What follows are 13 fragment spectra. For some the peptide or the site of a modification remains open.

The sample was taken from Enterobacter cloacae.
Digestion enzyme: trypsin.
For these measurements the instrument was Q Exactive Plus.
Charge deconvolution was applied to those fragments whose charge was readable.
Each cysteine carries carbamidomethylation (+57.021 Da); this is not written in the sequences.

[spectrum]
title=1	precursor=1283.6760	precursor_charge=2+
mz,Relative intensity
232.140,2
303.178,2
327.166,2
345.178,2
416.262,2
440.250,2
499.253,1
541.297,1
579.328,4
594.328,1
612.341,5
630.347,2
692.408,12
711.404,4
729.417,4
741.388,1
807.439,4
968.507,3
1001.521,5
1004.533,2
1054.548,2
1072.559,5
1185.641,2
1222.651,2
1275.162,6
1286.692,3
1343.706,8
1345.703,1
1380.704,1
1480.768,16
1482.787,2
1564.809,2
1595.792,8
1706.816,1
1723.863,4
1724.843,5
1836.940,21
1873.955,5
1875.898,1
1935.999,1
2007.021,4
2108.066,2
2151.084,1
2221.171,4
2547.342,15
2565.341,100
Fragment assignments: 232.140: y2 | 303.178: y3 | 416.262: y4 | 579.328: y5 | 692.408: y6 | 807.439: y7 | 1001.521: y9 | 1072.559: y10 | 1185.641: y11 | 1286.692: y12 | 1343.706: y13 | 1480.768: y14 | 1595.792: y15 | 1723.863: y16 | 1836.940: y17 | 1935.999: y18 | 968.507: y18^2+ | 2007.021: y19 | 2108.066: y20 | 1054.548: y20^2+ | 2221.171: y21 | 345.178: b4 | 630.347: b7 | 729.417: b8 | 1222.651: b12 | 1380.704: b14 | 1873.955: b19 | 1706.816: y16-NH3 | 327.166: b4-H2O | 440.250: b5-H2O | 541.297: b6-H2O | 612.341: b7-H2O | 711.404: b8-H2O | 2565.341: precursor
Proposed peptide: SGTVLTAVLQDHGTLAGHDIYIAGR with an M+1 precursor (firm, 99%)
Intensity explained: 86%
Neutral mass: 2565.337 Da (M+1 peak)

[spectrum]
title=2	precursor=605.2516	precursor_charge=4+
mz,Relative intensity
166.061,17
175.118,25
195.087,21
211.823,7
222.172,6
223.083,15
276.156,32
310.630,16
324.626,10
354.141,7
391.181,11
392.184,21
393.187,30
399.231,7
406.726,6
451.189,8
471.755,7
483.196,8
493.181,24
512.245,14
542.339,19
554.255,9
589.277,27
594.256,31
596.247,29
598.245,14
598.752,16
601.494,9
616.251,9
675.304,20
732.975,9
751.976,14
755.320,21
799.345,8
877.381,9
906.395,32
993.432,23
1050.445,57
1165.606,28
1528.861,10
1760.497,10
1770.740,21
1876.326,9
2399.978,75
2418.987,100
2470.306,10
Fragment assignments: nothing assigned
Proposed peptide: no peptide assigned
Neutral mass: 2416.977 Da

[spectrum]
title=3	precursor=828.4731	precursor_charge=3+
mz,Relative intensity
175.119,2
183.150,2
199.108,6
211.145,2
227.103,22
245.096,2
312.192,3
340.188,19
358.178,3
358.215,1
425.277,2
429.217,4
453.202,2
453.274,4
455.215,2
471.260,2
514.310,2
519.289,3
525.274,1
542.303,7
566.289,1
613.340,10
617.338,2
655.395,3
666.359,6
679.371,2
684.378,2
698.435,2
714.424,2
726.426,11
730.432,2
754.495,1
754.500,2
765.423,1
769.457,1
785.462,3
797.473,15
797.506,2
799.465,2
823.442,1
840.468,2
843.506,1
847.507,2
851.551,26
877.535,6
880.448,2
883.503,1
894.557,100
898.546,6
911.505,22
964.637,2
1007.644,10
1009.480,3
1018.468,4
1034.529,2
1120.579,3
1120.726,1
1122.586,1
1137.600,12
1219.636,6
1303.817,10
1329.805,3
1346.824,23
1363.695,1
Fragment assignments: 175.119: y1 | 797.506: y7 | 894.557: y8 | 1007.644: y9 | 1120.726: y10 | 1346.824: y12 | 429.217: b4 | 542.303: b5 | 613.340: b6 | 726.426: b7 | 797.473: b8 | 911.505: b9 | 1137.600: b11 | 1363.695: b13 | 877.535: y8-NH3 | 1329.805: y12-NH3 | 847.507: b9-CH4SO | 1120.579: b11-NH3 | 514.310: a5 | 698.435: a7 | 183.150: internal-LP-CO | 199.108: internal-PE-CO | 211.145: internal-LP | 227.103: internal-PE | 245.096: internal-PM(+15.99) | 340.188: internal-PEI | 358.178: internal-PM(+15.99)I | 453.202: internal-PEPE | 453.274: internal-PEIL | 566.289: internal-PEPEI | 679.371: internal-PEPEIL
Proposed peptide: APM(+15.99)ILALANPEPEILPPLAK(+43.01)AVR (good, 90%)
Intensity explained: 74%
Neutral mass: 2482.397 Da

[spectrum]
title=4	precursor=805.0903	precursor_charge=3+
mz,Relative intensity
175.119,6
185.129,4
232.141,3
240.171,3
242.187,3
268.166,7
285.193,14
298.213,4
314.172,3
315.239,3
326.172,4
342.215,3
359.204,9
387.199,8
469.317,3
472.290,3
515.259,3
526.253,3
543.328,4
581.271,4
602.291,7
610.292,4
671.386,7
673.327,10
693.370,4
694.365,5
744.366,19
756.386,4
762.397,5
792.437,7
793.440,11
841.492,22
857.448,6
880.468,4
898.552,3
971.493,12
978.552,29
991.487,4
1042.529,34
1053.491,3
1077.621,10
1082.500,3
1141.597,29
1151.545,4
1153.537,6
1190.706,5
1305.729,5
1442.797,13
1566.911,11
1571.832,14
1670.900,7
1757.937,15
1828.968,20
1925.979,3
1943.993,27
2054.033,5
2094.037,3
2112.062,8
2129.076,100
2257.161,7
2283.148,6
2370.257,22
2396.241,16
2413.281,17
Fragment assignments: 175.119: y1 | 359.204: y3 | 472.290: y4 | 543.328: y5 | 671.386: y6 | 841.492: y8 | 978.552: y9 | 1077.621: y10 | 1190.706: y11 | 1305.729: y12 | 1442.797: y13 | 1571.832: y14 | 1670.900: y15 | 1757.937: y16 | 1828.968: y17 | 1943.993: y18 | 2129.076: y20 | 285.193: b2 | 342.215: b3 | 971.493: b9 | 1925.979: y18-H2O | 2054.033: y19-H2O | 2112.062: y20-NH3 | 2283.148: y21-NH3 | 1141.597: y21-H2O^2+ | 268.166: b2-NH3 | 2413.281: precursor | 185.129: internal-AL
Proposed peptide: LK(+43.01)GQDASVEHDIVHGLQALPSR (good, 85%); another sequence or form (speculative, 15%)
Intensity explained: 62%
Neutral mass: 2412.249 Da

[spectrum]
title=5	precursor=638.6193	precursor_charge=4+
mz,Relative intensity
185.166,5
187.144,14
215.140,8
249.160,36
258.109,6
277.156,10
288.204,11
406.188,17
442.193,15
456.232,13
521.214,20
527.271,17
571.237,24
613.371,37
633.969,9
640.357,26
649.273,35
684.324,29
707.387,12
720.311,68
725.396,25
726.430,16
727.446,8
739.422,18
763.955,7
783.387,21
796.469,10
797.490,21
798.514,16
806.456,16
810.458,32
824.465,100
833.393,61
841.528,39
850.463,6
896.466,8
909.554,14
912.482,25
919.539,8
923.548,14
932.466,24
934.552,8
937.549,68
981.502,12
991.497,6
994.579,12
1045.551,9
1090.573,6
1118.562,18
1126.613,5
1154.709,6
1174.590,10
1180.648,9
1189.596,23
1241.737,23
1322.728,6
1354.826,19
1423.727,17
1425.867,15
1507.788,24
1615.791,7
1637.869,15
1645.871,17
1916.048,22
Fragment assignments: 841.528: y7 | 1154.709: y10 | 1241.737: y11 | 1354.826: y12 | 1425.867: y13 | 763.955: y14^2+ | 912.482: b9 | 1126.613: b11 | 727.446: y6-NH3
Proposed peptide: KLLDNAAADLTAISGQKPLITK(+43.01)AR (speculative, 30%); another sequence or form (fair, 70%)
Neutral mass: 2550.448 Da

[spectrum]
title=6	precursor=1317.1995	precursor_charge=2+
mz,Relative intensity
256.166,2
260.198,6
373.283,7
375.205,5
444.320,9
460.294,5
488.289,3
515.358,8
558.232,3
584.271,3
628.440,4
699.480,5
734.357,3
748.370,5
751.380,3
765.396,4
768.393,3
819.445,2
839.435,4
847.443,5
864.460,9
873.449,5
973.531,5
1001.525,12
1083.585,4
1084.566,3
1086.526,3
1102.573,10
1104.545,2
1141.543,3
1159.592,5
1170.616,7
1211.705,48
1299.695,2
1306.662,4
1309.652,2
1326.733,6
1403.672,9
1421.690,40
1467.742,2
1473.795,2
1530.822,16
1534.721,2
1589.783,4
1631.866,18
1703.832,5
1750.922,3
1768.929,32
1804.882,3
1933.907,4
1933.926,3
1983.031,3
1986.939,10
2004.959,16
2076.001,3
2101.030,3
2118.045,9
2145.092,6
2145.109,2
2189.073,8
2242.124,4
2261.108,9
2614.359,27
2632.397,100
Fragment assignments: 260.198: y2 | 373.283: y3 | 444.320: y4 | 515.358: y5 | 628.440: y6 | 699.480: y7 | 1211.705: y12 | 1326.733: y13 | 1473.795: y14 | 1530.822: y15 | 1631.866: y16 | 1768.929: y17 | 2145.092: y20 | 375.205: b4 | 488.289: b5 | 765.396: b7 | 864.460: b8 | 1001.525: b9 | 1102.573: b10 | 1159.592: b11 | 1306.662: b12 | 1421.690: b13 | 1589.783: b15 | 1703.832: b16 | 1804.882: b17 | 1933.907: b18 | 2004.959: b19 | 2118.045: b20 | 2189.073: b21 | 1750.922: y17-H2O | 748.370: b7-NH3 | 847.443: b8-NH3 | 1084.566: b10-H2O | 1403.672: b13-H2O | 1986.939: b19-H2O | 2101.030: b20-NH3 | 1086.526: b21-NH3^2+ | 460.294: a5 | 973.531: a9 | 2632.397: precursor | 256.166: internal-ALA | 584.271: internal-PANTEA
Proposed peptide: LGFGIYNVHTGFDPANTEALAALLK with an M+1 precursor (firm, 99%)
Intensity explained: 82%
Neutral mass: 2632.384 Da (M+1 peak)

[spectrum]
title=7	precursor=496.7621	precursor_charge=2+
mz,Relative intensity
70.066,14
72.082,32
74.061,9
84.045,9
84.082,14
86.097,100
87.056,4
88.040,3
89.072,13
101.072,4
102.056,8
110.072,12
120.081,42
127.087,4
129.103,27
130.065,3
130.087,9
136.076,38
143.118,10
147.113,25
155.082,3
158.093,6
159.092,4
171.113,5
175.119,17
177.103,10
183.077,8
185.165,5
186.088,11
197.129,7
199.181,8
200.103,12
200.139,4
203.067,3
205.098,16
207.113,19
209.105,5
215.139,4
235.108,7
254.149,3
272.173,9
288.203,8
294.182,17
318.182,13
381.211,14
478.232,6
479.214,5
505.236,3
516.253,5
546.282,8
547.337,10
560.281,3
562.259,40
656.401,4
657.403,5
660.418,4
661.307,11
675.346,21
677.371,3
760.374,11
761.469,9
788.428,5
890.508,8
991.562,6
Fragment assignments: 175.119: y1 | 505.236: y5 | 562.259: y6 | 675.346: y7 | 788.428: y8 | 205.098: b2 | 318.182: b3 | 158.093: y1-NH3 | 177.103: a2 | 74.061: Imm-T | 86.097: Imm-L/I | 120.081: Imm-F
Proposed peptide: GFLIGGTS(+27.99)GR (tentative, 45%); GFLIGGT(+27.99)SGR (tentative, 40%)
Neutral mass: 991.510 Da

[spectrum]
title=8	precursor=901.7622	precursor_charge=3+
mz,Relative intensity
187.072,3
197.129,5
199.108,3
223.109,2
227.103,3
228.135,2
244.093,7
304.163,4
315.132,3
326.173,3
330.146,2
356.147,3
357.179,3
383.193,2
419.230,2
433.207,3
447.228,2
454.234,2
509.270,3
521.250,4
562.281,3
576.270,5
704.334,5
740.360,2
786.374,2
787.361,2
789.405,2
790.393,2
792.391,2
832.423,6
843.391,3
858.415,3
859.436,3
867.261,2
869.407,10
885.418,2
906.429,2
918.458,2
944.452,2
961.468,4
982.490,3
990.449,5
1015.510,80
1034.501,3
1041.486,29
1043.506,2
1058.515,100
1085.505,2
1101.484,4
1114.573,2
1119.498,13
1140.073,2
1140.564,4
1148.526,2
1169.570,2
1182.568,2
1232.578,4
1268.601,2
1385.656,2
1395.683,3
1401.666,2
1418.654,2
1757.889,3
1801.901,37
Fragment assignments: 304.163: y2 | 433.207: y3 | 832.423: y6 | 961.468: y7 | 1058.515: y8 | 447.228: b4 | 576.270: b5 | 704.334: b7 | 990.449: b10 | 1119.498: b11 | 1232.578: b12 | 1418.654: b14 | 944.452: y7-NH3 | 1041.486: y8-NH3 | 521.250: y8-NH3^2+ | 1140.564: y9-NH3 | 1268.601: y10-NH3 | 1169.570: y21-H2O^2+ | 330.146: b3-H2O | 787.361: b8-H2O | 858.415: b9-H2O | 1101.484: b11-H2O | 223.109: a2 | 419.230: a4 | 187.072: internal-EG | 197.129: internal-PV | 199.108: internal-PE-CO | 227.103: internal-PE | 228.135: internal-QV | 244.093: internal-NE | 315.132: internal-ANE | 326.173: internal-PVE | 356.147: internal-PEE | 357.179: internal-NEL | 383.193: internal-PVEG | 454.234: internal-QVPE
Proposed peptide: YSPVEGATANELADQVPEEVK(+43.01)EER (good, 90%)
Intensity explained: 57%
Neutral mass: 2702.265 Da

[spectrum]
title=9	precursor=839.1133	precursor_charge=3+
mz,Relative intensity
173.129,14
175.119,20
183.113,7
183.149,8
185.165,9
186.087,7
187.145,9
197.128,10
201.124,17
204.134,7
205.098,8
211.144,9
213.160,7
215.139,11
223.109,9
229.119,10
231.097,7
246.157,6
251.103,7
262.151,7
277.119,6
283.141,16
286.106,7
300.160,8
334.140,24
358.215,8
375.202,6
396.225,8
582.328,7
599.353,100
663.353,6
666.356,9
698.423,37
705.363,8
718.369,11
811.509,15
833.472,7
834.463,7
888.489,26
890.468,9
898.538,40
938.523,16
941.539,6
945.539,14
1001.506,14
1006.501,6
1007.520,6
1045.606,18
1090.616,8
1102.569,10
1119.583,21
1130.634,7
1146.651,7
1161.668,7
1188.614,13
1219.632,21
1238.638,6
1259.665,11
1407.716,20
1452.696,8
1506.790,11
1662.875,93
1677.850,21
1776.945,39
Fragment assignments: 204.134: y2 | 599.353: y6 | 698.423: y7 | 811.509: y8 | 898.538: y9 | 1045.606: y10 | 1146.651: y11 | 211.144: b2 | 358.215: b3 | 663.353: b6 | 834.463: b7 | 1006.501: b9 | 1119.583: b10 | 1007.520: b18^2+ | 582.328: y6-NH3 | 1102.569: b10-NH3 | 1188.614: b11-H2O | 183.149: a2 | 283.141: internal-PNA | 396.225: internal-PNAL
Proposed peptide: LPFAYAK(+43.01)DGISYTFSIVPNALGK (good, 85%); another sequence or form (speculative, 15%)
Intensity explained: 37%
Neutral mass: 2514.318 Da

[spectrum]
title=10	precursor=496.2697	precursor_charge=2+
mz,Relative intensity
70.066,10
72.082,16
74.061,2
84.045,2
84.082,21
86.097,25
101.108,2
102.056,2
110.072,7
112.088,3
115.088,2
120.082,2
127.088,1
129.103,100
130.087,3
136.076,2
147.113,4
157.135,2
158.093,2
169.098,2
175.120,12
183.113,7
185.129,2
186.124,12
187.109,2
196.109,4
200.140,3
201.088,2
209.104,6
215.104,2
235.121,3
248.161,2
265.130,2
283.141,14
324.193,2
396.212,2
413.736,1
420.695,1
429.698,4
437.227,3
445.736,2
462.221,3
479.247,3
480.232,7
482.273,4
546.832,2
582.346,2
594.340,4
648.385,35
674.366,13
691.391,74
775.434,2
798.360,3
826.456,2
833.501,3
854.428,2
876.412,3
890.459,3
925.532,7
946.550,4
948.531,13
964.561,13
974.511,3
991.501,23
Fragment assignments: 175.120: y1 | 594.340: y4 | 691.391: y5 | 158.093: y1-NH3 | 674.366: y5-NH3 | 283.141: b3-H2O | 70.066: Imm-P | 74.061: Imm-T | 84.082: Imm-K-NH3 | 101.108: Imm-K | 112.088: Imm-R-NH3 | 120.082: Imm-F
Proposed peptide: DGKPFK(+43.01)TR (tentative, 40%); another sequence or form (tentative, 60%)
Neutral mass: 990.525 Da

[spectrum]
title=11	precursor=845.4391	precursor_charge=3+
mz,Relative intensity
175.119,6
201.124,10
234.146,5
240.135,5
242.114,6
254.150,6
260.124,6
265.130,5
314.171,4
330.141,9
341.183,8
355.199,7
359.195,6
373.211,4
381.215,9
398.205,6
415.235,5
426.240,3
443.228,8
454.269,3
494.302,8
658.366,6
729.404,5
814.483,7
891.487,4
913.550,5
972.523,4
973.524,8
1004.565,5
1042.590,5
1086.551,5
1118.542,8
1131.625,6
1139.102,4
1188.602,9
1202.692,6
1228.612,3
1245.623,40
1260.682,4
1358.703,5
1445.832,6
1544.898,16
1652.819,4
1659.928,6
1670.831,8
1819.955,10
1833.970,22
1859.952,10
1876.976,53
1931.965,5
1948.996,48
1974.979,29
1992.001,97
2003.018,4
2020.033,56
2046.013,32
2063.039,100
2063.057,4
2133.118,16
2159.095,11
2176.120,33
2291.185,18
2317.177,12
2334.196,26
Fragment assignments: 175.119: y1 | 814.483: y8 | 913.550: y9 | 1042.590: y10 | 265.130: b2
Proposed peptide: (+27.99)-HVICEKPLASNSQEVEAAIALAR (speculative, 35%); another sequence or form (fair, 65%)
Neutral mass: 2533.295 Da

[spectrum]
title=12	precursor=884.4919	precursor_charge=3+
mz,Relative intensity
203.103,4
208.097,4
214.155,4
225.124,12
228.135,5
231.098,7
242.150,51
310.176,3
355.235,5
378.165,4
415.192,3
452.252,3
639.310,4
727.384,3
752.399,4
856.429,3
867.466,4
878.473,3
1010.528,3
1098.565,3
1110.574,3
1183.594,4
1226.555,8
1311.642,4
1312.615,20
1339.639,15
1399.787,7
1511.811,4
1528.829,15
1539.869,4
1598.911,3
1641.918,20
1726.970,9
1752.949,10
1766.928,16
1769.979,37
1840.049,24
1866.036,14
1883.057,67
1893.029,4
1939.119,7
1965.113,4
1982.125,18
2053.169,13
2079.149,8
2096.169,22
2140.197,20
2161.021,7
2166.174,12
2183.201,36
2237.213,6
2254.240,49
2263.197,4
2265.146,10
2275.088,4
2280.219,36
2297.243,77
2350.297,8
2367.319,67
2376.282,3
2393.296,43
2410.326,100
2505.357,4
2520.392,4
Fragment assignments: nothing assigned
Proposed peptide: no confident match
Neutral mass: 2650.454 Da

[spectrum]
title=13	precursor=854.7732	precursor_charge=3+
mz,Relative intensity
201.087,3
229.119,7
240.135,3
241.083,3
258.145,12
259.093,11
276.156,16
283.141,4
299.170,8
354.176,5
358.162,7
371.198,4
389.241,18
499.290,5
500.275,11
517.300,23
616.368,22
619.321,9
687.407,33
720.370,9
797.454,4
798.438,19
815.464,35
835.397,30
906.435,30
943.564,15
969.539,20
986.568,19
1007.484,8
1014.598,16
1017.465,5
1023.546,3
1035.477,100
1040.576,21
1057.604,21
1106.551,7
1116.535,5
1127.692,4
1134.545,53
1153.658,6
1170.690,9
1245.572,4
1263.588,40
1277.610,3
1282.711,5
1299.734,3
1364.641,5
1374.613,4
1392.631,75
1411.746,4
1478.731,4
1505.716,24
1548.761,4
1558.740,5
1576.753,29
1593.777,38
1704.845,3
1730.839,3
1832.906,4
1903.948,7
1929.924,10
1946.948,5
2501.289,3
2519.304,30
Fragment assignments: 276.156: y2 | 389.241: y3 | 517.300: y4 | 616.368: y5 | 687.407: y6 | 815.464: y7 | 986.568: y8 | 1057.604: y9 | 1170.690: y10 | 1299.734: y11 | 619.321: b5 | 720.370: b6 | 835.397: b7 | 906.435: b8 | 1035.477: b9 | 1134.545: b10 | 1263.588: b11 | 1392.631: b12 | 1505.716: b13 | 1576.753: b14 | 1946.948: b17 | 258.145: y2-H2O | 499.290: y4-H2O | 500.275: y4-NH3 | 797.454: y7-H2O | 798.438: y7-NH3 | 969.539: y8-NH3 | 1040.576: y9-NH3 | 1153.658: y10-NH3 | 1282.711: y11-NH3 | 1411.746: y12-NH3 | 1017.465: b9-H2O | 1116.535: b10-H2O | 1245.572: b11-H2O | 1374.613: b12-H2O | 1558.740: b14-H2O | 1730.839: b15-NH3 | 1929.924: b17-NH3 | 1007.484: a9 | 1106.551: a10 | 1364.641: a12 | 1548.761: a14 | 201.087: internal-AE | 229.119: internal-EV | 241.083: internal-EE-H2O | 259.093: internal-EE | 299.170: internal-QAV | 358.162: internal-EVE
Proposed peptide: DRFSLTDAEVEELAK(+43.01)QAVQIEK (good, 90%)
Intensity explained: 85%
Neutral mass: 2561.298 Da